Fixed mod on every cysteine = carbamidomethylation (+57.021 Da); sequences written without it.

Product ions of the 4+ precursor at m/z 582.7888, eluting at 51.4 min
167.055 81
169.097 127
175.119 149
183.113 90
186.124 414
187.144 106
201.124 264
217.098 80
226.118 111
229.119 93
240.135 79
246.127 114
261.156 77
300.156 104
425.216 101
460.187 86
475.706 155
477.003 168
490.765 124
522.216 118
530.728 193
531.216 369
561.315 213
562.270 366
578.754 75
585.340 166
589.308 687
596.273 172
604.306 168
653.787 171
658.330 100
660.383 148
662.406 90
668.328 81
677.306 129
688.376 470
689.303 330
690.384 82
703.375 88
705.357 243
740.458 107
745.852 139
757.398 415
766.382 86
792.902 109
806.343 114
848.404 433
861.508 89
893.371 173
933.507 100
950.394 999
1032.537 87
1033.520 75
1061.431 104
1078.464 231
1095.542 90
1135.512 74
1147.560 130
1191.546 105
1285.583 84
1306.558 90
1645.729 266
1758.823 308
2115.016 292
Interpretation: NVLDKICDQFDFKDSNKNK - strong, 90%
PTMs: only the fixed ones; Calculated monoisotopic mass: 2327.1216 Da; Matched intensity: 16%; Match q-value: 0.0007; Protein: ER membrane protein complex subunit 2 (CAALFM_C504550WA, A0A1D8PNZ8); Organism: Candida albicans; Order not shown by the fragments: N1-V2, L3-K5, C7-F10, F12-K13, D14-K17, N18-K19
Annotated peaks:
186.124	a2+
261.156	y2+
490.765	y8++
705.357	y6+
1095.542	y9+
1645.729	y13+
1758.823	y14+
2115.016	y17+

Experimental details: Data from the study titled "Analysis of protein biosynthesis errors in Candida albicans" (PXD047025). Organism: Candida albicans. The study develops mass spectrometry and bioinformatics pipelines to detect low-level amino acid misincorporation across the Candida albicans proteome. It compares a wild-type strain with an engineered strain that misincorporates leucine at high levels at CUG codons. Each lysate was split into 8 gel fractions, and the fractions were reinjected using exclusion lists. The sample: strain: T0; genotype: wild type; material: cells; medium: YPD; time: exponential phase (OD 1.0-1.5). Digest: trypsin. Acquisition was done on Q Exactive.